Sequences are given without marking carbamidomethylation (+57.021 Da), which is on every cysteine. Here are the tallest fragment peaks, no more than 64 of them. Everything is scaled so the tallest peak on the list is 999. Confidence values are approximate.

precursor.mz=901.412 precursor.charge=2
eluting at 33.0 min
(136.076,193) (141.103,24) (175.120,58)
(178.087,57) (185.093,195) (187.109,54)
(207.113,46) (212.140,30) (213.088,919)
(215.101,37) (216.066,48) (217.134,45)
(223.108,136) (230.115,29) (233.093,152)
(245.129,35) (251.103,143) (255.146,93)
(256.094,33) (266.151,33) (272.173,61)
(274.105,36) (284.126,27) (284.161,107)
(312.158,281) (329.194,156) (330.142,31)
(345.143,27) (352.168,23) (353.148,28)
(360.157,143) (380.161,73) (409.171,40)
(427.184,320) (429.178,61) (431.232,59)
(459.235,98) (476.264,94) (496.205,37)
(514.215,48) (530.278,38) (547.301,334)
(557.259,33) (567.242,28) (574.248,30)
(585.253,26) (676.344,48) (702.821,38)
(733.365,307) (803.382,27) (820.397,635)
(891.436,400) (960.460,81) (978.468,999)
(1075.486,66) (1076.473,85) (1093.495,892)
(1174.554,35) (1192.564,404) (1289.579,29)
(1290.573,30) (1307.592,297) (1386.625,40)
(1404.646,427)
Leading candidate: YSFPDVDSASGEAFGPR, confident
Modified residues: none
Monoisotopic mass: 1800.7955 Da
Bonds covered: 15 of 16
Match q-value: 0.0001
Protein's organism: Cavia porcellus
Neutral mass: 1800.809 Da
Order not shown by the fragments: Y1-S2
Peak labels:
  175.120 y1
  272.173 y2
  329.194 y3
  476.264 y4
  547.301 y5
  676.344 y6
  733.365 y7
  820.397 y8
  891.436 y9
  978.468 y10
  1093.495 y11
  1192.564 y12
  1307.592 y13
  1404.646 y14
  702.821 y14++
  251.103 b2
  255.146 y2-NH3
  459.235 y4-NH3
  530.278 y5-NH3
  960.460 y10-H2O
  1075.486 y11-H2O
  1076.473 y11-NH3
  1174.554 y12-H2O
  1289.579 y13-H2O
  1290.573 y13-NH3
  1386.625 y14-H2O
  233.093 b2-H2O
  380.161 b3-H2O
  223.108 a2
  185.093 internal-PD-CO
  213.088 internal-PD
  217.134 internal-FP-CO
  245.129 internal-FP
  256.094 internal-DSA-H2O
  274.105 internal-DSA
  312.158 internal-PDV
  345.143 internal-ASGE
  360.157 internal-FPD
  427.184 internal-PDVD
  514.215 internal-PDVDS
  585.253 internal-PDVDSA
  136.076 Imm-Y

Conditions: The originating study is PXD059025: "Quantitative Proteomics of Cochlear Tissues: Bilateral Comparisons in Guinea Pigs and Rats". Species in the dataset: Rattus norvegicus and Cavia porcellus. Recorded for this sample: run type: fraction series; material: cochlea (whole tissue); health: healthy; extract: SDS-PAGE in-gel trypsin digest; fraction: gel slice 4. The peptides result from digestion with trypsin. Mass spectrometer Q Exactive, fragmentation HCD.